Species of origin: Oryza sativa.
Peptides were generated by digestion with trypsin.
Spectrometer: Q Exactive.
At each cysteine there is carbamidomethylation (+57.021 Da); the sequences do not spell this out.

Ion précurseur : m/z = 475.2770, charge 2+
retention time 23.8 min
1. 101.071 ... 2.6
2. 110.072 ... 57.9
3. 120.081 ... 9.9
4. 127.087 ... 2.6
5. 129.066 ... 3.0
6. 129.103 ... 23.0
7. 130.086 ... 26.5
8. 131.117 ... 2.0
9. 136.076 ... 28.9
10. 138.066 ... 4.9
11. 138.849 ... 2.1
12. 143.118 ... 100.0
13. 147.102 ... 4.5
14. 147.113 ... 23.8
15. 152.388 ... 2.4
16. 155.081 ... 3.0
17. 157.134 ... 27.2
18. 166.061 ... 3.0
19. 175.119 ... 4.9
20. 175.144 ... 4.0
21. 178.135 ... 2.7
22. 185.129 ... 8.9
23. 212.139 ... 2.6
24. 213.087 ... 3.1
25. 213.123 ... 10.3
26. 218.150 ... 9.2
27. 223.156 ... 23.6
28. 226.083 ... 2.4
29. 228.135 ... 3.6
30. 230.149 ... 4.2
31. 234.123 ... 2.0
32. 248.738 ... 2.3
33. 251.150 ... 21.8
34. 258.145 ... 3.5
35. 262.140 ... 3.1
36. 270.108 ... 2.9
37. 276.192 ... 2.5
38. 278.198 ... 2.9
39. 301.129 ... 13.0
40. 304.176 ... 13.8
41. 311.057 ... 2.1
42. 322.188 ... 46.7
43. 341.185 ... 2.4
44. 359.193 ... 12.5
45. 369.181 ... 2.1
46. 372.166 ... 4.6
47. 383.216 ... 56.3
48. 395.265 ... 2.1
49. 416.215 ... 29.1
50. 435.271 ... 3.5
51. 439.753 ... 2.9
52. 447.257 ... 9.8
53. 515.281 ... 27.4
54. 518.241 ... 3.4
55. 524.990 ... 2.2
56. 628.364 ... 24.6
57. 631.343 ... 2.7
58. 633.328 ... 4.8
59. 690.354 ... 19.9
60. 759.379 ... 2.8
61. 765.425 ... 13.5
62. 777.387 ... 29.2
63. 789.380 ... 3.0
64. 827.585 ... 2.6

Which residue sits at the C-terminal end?
Lysine, K.

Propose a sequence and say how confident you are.
* ALHIVGPDK (0.99)

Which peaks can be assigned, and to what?
110.072 [imm H]; 127.087 [int. GP-28]; 129.103 [y(1)-18]; 130.086 [y(1)-17]; 147.113 [y(1)]; 155.081 [int. GP]; 157.134 [a(2)]; 185.129 [b(2)]; 213.087 [int. PD]; 223.156 [int. LH-28]; 251.150 [int. LH]; 258.145 [y(5)^2]; 262.140 [y(2)]; 270.108 [int. GPD]; 304.176 [b(3)-18]; 322.188 [b(3)]; 341.185 [y(3)-18]; 359.193 [y(3)]; 383.216 [y(7)^2]; 416.215 [y(4)]; 435.271 [b(4)]; 439.753 [y(8)^2]; 515.281 [y(5)]; 628.364 [y(6)]; 765.425 [y(7)]

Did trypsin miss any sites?
Zero.